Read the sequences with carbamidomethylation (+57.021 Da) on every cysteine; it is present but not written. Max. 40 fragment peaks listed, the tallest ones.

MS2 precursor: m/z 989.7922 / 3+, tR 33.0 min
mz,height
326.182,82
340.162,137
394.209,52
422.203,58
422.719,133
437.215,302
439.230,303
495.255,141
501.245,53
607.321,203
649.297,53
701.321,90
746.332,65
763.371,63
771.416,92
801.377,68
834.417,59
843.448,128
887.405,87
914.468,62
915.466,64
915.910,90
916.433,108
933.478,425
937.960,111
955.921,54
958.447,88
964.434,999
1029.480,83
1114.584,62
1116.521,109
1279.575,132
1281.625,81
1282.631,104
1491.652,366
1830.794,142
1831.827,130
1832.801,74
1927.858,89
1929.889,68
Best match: [Carbamyl]-M[Oxidation]GQAVPAPTGAPPGGQPDYSAAWAEYYR, 90%
Modifications: carbamylation on the N-terminus and oxidation on M1 | Precursor error: +8.6 ppm | Share of listed intensity explained: 54% | Measured neutral mass: 2966.355 Da
Peak labels:
internal-PGGQ 340.16
internal-PPGGQ 437.22
internal-PAPTGA 495.26
y3 501.25
y5 701.32
y12++ 746.33
y6 887.41
y16++ 915.91
y17-NH3++ 955.92
y7 958.45
y17++ 964.43
y8 1029.48
y9 1116.52
y10 1279.58
y12 1491.65
y16 1830.79
y17 1927.86

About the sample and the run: The sample analysed here came from Homo sapiens. These are HCD spectra.